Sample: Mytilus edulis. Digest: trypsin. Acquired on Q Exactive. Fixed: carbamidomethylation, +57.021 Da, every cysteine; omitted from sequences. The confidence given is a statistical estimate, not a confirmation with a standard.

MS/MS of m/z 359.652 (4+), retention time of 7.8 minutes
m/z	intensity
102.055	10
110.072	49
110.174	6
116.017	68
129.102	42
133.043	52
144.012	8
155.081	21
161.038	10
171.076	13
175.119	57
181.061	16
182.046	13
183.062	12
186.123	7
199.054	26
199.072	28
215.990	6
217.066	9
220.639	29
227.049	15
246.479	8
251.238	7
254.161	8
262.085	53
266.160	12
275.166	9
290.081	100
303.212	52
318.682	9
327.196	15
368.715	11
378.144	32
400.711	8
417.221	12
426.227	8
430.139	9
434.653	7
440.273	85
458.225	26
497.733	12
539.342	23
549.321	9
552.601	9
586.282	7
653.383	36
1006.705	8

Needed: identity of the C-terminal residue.
That is arginine (R).

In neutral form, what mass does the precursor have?
A neutral mass of 1434.579 Da follows from (m/z − 1.00728) × 4.

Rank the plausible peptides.
CEACDM[Oxidation]NVHKR
Estimated probability: 99%

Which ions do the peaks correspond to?
b2 = 290.081 | y3 = 440.273 | y1 = 175.119 | a2 = 262.085 | a1 = 133.043 | y2 = 303.212 | immonium H = 110.072 | y5 = 653.383 | y3^2+ = 220.639 | y7^2+ = 458.225 | y4 = 539.342 | y5^2+ = 327.196 | internal-HK = 266.160 | y6-CH4SO^2+ = 368.715 | immonium E = 102.055 | y5-NH3^2+ = 318.682 | y6^2+ = 400.711 | y7-CH4SO^2+ = 426.227

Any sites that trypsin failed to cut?
No cut occurred after K10, so the count is 1.

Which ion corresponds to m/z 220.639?
The m/z 220.639 peak is y3^2+, meaning the last 3 residues (HKR), charge 2+.

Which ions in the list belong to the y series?
y1, y2, y3, y4, y5, y6 and y7.